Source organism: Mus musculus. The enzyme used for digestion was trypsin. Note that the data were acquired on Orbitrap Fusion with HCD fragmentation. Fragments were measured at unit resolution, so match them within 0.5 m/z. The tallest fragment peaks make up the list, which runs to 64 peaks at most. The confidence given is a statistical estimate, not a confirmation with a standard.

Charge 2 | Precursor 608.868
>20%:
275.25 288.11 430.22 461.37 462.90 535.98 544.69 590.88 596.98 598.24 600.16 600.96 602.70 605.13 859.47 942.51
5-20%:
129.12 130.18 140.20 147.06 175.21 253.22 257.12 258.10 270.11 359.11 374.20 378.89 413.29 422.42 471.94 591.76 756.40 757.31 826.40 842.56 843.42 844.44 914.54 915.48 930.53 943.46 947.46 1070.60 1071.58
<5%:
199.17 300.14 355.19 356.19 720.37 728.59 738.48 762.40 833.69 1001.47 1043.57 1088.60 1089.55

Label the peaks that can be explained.
129.12 = y1-H2O; 147.06 = y1; 253.22 = b2-NH3; 257.12 = y2-H2O; 258.10 = y2-NH3; 270.11 = b2; 275.25 = y2; 300.14 = y5++; 356.19 = y3-H2O; 374.20 = y3; 378.89 = b6++; 422.42 = b7++; 461.37 = y4; 471.94 = b8++; 535.98 = b9++; 598.24 = y5; 600.16 = p-H2O++; 738.48 = b6-H2O; 756.40 = b6; 757.31 = b6 M+1; 826.40 = b7-NH3; 843.42 = b7; 844.44 = b7 M+1; 914.54 = a8; 930.53 = y8-NH3; 942.51 = b8; 943.46 = b8 M+1; 947.46 = y8; 1070.60 = b9; 1071.58 = b9 M+1

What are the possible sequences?
1. IRHLVHSVQK [confident]

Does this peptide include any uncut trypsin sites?
Yes; the enzyme missed 1, after R2.

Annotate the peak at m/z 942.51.
The identity of the m/z 942.51 peak is b8: the first 8 residues (IRHLVHSV), charge 1+.

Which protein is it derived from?
Disks large-associated protein 1 (Dlgap1, Q9D415), residues 138 to 147; the same sequence is also encoded elsewhere (other genes: 2).

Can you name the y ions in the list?
y1, y2, y3, y4, y5 and y8.